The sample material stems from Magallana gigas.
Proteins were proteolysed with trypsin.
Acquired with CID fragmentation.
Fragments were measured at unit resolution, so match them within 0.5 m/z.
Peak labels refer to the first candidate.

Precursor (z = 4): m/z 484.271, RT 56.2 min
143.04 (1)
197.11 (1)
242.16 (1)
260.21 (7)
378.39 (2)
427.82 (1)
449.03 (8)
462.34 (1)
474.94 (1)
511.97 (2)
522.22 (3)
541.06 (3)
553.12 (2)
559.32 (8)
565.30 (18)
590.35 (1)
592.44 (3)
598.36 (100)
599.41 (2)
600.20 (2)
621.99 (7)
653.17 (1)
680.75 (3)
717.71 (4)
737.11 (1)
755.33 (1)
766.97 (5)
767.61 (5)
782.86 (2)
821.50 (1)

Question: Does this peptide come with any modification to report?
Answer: No, none to report.

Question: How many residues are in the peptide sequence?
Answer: 18 residues long.

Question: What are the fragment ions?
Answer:
y2	260.21
y9++	541.06
y14+++	522.22
y16+++	598.36
b13++	680.75
b11++ or y15+++	565.30

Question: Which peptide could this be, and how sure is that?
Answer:
1) AAVEAANKVFKETLSDIK, 99%

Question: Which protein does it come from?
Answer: Cytochrome b-c1 complex subunit 2, mitochondrial (A0A8W8MH45), residues 388 to 405 (shared; other genes: 4).

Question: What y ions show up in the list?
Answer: y2, y9, y14 and y16.

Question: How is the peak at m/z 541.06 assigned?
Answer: Peak m/z 541.06 -> y9++: the last 9 residues (FKETLSDIK), charge 2+.

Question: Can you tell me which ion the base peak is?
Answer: The peak at m/z 598.36 is assigned to y16+++, which represents the last 16 residues (VEAANKVFKETLSDIK), charge 3+.